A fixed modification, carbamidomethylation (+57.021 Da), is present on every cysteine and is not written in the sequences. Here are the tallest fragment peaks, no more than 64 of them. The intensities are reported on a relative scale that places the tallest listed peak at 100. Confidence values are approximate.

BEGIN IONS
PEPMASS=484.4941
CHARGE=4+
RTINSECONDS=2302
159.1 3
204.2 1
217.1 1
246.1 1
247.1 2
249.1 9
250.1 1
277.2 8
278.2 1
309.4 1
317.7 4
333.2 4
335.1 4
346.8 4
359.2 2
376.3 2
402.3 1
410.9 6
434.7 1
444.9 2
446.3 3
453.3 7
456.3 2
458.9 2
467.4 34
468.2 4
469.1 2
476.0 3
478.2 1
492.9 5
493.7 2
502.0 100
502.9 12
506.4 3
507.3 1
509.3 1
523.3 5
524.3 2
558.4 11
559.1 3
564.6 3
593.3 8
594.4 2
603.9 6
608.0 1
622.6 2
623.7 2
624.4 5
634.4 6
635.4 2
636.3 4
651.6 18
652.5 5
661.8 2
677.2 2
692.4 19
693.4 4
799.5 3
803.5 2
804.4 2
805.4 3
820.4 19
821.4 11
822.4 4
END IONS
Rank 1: IMNFQWLPPSHYHHK 0.99
Chemical formula: C92H127N25O20S; Monoisotopic mass: 1933.9410 Da; Error: +3.3 ppm; Explained intensity: 55%; Cleavages seen: 5 of 14; Protein: Glycosyltransferase family 1 protein (L860_04240, A0A9X5LUZ8); Location: 94-108; Order not fixed by the main ion series: I1-F4, P9-K15
Annotated peaks: 159.1: W immonium, 453.3: y7++, 467.4: b7++, 502.0: y8++, 506.4: b4+, 507.3: b4+ isotope, 558.4: y9++, 634.4: b5+, 635.4: b5+ isotope, 651.6: y10++, 803.5: b6-NH3+, 820.4: b6+, 821.4: b6+ isotope

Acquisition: The biological material was derived from Cutibacterium granulosum DSM 20700. Proteins were cut into peptides with trypsin. Recorded with CID fragmentation (instrument: Orbitrap Fusion Lumos). Fragment tolerance: 0.5 m/z.